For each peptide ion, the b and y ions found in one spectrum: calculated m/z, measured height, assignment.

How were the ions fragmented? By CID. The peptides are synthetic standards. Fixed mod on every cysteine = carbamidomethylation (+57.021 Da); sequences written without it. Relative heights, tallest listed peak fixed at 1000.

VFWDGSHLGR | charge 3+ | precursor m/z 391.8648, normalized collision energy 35
175.119:2 "y1"
232.140:3 "y2"
241.645:1 "y4^2"
247.144:120 "b2"
285.161:3 "y5^2"
313.672:30 "y6^2"
345.224:3 "y3"
371.186:42 "y7^2"
415.185:1 "b7^2"
433.223:6 "b3"
464.225:1000 "y8^2"
482.283:1 "y4"
500.238:1 "b9^2"
537.759:172 "y9^2"
548.250:6 "b4"
569.315:1 "y5"
626.337:7 "y6"
692.304:1 "b6"
741.364:2 "y7"
829.363:1 "b7"

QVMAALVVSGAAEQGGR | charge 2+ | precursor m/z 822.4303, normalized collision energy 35
232.140:6 "y2"
289.162:77 "y3"
359.175:16 "b3"
373.183:6 "y8^2"
417.220:188 "y4"
430.212:19 "b4"
466.233:7 "y10^2"
501.249:49 "b5"
546.263:326 "y5"
572.309:8 "y12^2"
607.828:7 "y13^2"
614.333:159 "b6"
617.300:373 "y6"
643.347:8 "y14^2"
688.337:237 "y7"
708.867:7 "y15^2"
713.401:340 "b7"
745.359:1000 "y8"
758.401:29 "y16^2"
812.470:341 "b8"
832.391:646 "y9"
899.502:535 "b9"
931.459:737 "y10"
956.523:62 "b10"
1027.560:262 "b11"
1030.528:345 "y11"
1098.598:246 "b12"
1143.612:154 "y12"
1214.649:71 "y13"
1227.640:172 "b13"
1285.686:55 "y14"
1355.699:133 "b14"
1412.720:48 "b15"
1416.726:50 "y15"
1469.742:32 "b16"

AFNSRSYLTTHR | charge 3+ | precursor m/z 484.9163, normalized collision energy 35
156.593:3 "y2^2"
175.119:20 "y1"
207.116:8 "y3^2"
219.113:59 "b2"
257.640:31 "y4^2"
312.178:40 "y2"
314.182:40 "y5^2"
332.164:5 "b6^2"
333.156:6 "b3"
395.714:16 "y6^2"
413.226:131 "y3"
420.188:11 "b4"
439.230:20 "y7^2"
470.238:49 "b8^2"
514.273:264 "y4"
517.281:9 "y8^2"
520.762:21 "b9^2"
560.797:110 "y9^2"
571.285:9 "b10^2"
576.289:14 "b5"
617.818:1000 "y10^2"
627.357:85 "y5"
639.815:12 "b11^2"
663.321:16 "b6"
691.352:68 "y11^2"
790.421:6 "y6"
826.384:72 "b7"
877.453:5 "y7"
939.468:31 "b8"
1040.516:3 "b9"
1141.564:1 "b10"

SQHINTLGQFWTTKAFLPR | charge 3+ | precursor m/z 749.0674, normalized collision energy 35
216.098:4 "b2"
272.172:51 "y2"
302.184:4 "y5^2"
341.169:19 "b6^2"
353.157:181 "b3"
366.232:29 "y6^2"
385.256:66 "y3"
397.711:7 "b7^2"
416.756:50 "y7^2"
426.222:4 "b8^2"
466.241:139 "b4"
467.279:77 "y8^2"
490.251:8 "b9^2"
532.324:132 "y4"
560.319:61 "y9^2"
563.786:29 "b10^2"
580.284:64 "b5"
603.361:303 "y5"
633.853:142 "y10^2"
656.825:52 "b11^2"
681.331:55 "b6"
697.883:52 "y11^2"
707.349:40 "b12^2"
726.393:360 "y12^2"
731.456:620 "y6"
757.873:15 "b13^2"
782.935:67 "y13^2"
794.416:100 "b7"
821.920:9 "b14^2"
832.504:98 "y7"
833.459:256 "y14^2"
851.437:40 "b8"
857.439:65 "b15^2"
890.481:1000 "y15^2"
930.973:19 "b16^2"
933.552:147 "y8"
947.023:796 "y16^2"
979.496:95 "b9"
987.515:61 "b17^2"
1015.552:612 "y17^2"
1036.042:18 "b18^2"
1079.581:36 "y18^2"
1119.631:65 "y9"
1126.564:73 "b10"
1266.699:26 "y10"
1312.643:32 "b11"
1394.758:5 "y11"
1413.691:13 "b12"
1451.779:7 "y12"
1514.739:10 "b13"
1564.863:1 "y13"

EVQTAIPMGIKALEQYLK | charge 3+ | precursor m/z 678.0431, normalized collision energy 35
212.134:5 "y3^2"
229.118:28 "b2"
260.197:6 "y2"
276.163:4 "y4^2"
340.684:1 "y5^2"
357.177:24 "b3"
397.226:22 "y6^2"
423.260:47 "y3"
458.225:46 "b4"
496.792:17 "y8^2"
529.262:36 "b5"
551.319:73 "y4"
553.334:8 "y9^2"
581.845:113 "y10^2"
620.342:26 "b12^2"
642.346:59 "b6"
647.365:45 "y11^2"
695.892:641 "y12^2"
739.398:10 "b7"
741.405:48 "b14^2"
752.434:1000 "y13^2"
787.952:504 "y14^2"
793.445:28 "y6"
805.435:27 "b15^2"
838.476:721 "y15^2"
864.483:24 "y7"
870.439:30 "b8"
886.966:405 "b16^2"
902.505:390 "y16^2"
927.460:11 "b9"
943.508:26 "b17^2"
992.578:6 "y8"
1040.544:4 "b10"
1105.662:1 "y9"
1162.683:4 "y10"
1168.639:3 "b11"
1293.724:3 "y11"
1352.761:1 "b13"
1390.776:1 "y12"
1609.862:1 "b15"
1772.925:1 "b16"

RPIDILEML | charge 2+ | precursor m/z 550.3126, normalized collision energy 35
254.161:6 "b2"
263.142:235 "y2"
298.182:3 "b5^2"
354.724:4 "b6^2"
367.245:17 "b3"
392.185:58 "y3"
419.245:285 "b7^2"
482.272:24 "b4"
484.765:1000 "b8^2"
505.269:75 "y4"
595.356:75 "b5"
618.353:6 "y5"
708.440:162 "b6"
733.380:8 "y6"
837.483:796 "b7"
846.464:4 "y7"
968.523:228 "b8"

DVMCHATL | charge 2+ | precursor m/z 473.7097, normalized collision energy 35
215.103:347 "b2"
221.126:1 "y4^2"
233.150:67 "y2"
301.142:64 "y5^2"
304.187:10 "y3"
322.120:2 "b5^2"
346.143:80 "b3"
357.639:37 "b6^2"
366.662:432 "y6^2"
408.162:364 "b7^2"
416.196:56 "y7^2"
441.246:91 "y4"
506.174:25 "b4"
601.276:281 "y5"
643.233:22 "b5"
714.270:147 "b6"
732.317:1000 "y6"
815.317:563 "b7"
831.385:1 "y7"

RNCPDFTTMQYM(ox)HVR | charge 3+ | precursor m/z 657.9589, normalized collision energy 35
206.127:25 "y3^2"
216.095:22 "b3^2"
264.621:22 "b4^2"
271.151:76 "b2"
274.187:271 "y2"
322.134:32 "b5^2"
361.176:146 "y5^2"
395.669:49 "b6^2"
411.246:374 "y3"
425.205:100 "y6^2"
431.182:242 "b3"
446.193:178 "b7^2"
490.726:300 "y7^2"
496.716:123 "b8^2"
528.235:194 "b4"
541.250:346 "y8^2"
558.282:580 "y4"
562.237:184 "b9^2"
591.773:209 "y9^2"
626.266:745 "b10^2"
643.262:944 "b5"
665.308:53 "y10^2"
707.798:99 "b11^2"
721.345:903 "y5"
771.347:132 "y12^2"
781.315:103 "b12^2"
790.330:440 "b6"
849.404:1000 "y6"
849.845:1000 "b13^2"
851.363:198 "y13^2"
891.378:361 "b7"
899.379:469 "b14^2"
908.384:103 "y14^2"
980.444:339 "y7"
992.425:549 "b8"
1081.492:213 "y8"
1123.466:141 "b9"
1182.539:31 "y9"
1251.525:116 "b10"
1329.608:6 "y10"
1414.588:15 "b11"
1444.635:4 "y11"
1541.688:3 "y12"
1561.623:37 "b12"

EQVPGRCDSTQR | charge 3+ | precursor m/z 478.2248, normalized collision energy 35
152.092:1 "y2^2"
175.119:3 "y1"
202.616:1 "y3^2"
246.132:2 "y4^2"
258.108:14 "b2"
303.178:4 "y2"
334.180:1 "b6^2"
357.177:18 "b3"
404.225:9 "y3"
414.195:3 "b7^2"
454.230:11 "b4"
461.712:15 "y7^2"
471.709:50 "b8^2"
490.222:85 "y8^2"
491.257:21 "y4"
515.225:1 "b9^2"
538.749:1000 "y9^2"
565.748:4 "b10^2"
588.283:135 "y10^2"
606.284:7 "y5"
629.778:1 "b11^2"
652.312:9 "y11^2"
667.352:2 "b6"
766.315:9 "y6"
827.383:1 "b7"
1076.490:1 "y9"

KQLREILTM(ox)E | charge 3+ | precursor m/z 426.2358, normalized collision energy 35
129.084:14 "b2^2"
148.060:155 "y1"
257.161:3 "b2"
295.096:91 "y2"
328.198:25 "b5^2"
370.245:5 "b3"
384.740:11 "b6^2"
396.144:9 "y3"
441.282:4 "b7^2"
454.231:2 "y7^2"
491.806:286 "b8^2"
526.346:7 "b4"
565.324:1000 "b9^2"
574.803:78 "y9^2"
622.312:1 "y5"
655.389:1 "b5"
751.354:2 "y6"
768.473:1 "b6"
982.604:1 "b8"
1020.539:1 "y8"